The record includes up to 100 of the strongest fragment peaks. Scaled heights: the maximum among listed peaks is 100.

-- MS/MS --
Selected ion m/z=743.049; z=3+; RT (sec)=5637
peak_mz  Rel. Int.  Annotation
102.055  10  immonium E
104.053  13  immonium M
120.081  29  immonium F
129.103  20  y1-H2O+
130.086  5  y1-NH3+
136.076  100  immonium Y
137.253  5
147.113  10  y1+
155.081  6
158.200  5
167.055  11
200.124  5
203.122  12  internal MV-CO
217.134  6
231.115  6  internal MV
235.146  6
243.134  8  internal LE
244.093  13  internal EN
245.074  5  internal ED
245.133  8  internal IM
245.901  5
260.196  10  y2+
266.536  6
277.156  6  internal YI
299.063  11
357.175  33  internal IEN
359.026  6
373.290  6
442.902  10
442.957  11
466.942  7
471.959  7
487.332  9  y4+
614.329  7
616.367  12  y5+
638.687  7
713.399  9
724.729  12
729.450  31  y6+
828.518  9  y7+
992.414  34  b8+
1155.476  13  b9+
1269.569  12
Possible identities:
* KLEDDFDEYIMVIENIIK: probable, 90%
Modified residues: none
Molecular formula: C101H159N21O33S
Backbone bonds with an ion: 8 of 17
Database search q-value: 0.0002
From protein: Complement C3 (C3, Q2UVX4)
Location: 1551-1568
Precursor neutral mass: 2226.125 Da

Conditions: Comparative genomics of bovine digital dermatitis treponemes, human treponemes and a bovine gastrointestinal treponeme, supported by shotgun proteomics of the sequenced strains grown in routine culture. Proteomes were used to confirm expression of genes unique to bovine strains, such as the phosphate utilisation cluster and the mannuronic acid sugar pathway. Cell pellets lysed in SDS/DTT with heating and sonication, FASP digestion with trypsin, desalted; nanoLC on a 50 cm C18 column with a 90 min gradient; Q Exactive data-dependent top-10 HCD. Recorded for this sample: material: cell pellet. Enzyme: trypsin. The instrument used was Q Exactive.